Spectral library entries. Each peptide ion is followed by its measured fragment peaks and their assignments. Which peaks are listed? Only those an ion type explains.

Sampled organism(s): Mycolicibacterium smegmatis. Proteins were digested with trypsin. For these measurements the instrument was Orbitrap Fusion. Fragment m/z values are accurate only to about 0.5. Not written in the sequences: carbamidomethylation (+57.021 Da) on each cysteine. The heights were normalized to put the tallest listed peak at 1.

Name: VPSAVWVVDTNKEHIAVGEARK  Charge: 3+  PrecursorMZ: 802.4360
129.17 [0.39] = y1-H2O
256.11 [0.44] = a3
303.21 [0.41] = y2
355.19 [0.68] = b4
374.30 [0.23] = y3
413.27 [0.23] = y11^3 or y8-H2O^2
426.26 [0.24] = a5
454.27 [0.32] = b5
560.34 [0.33] = y5
589.34 [0.21] = y16^3
726.96 [0.36] = y13^2
730.41 [0.43] = y7
784.47 [0.19] = y14^2
834.10 [0.67] = y15^2
843.59 [0.23] = y8
883.46 [0.31] = y16^2
976.85 [1.00] = y17^2
980.58 [0.25] = y9
1026.29 [0.22] = y18^2
1105.15 [0.19] = y20^2
1109.62 [0.23] = y10
P(correct): 99%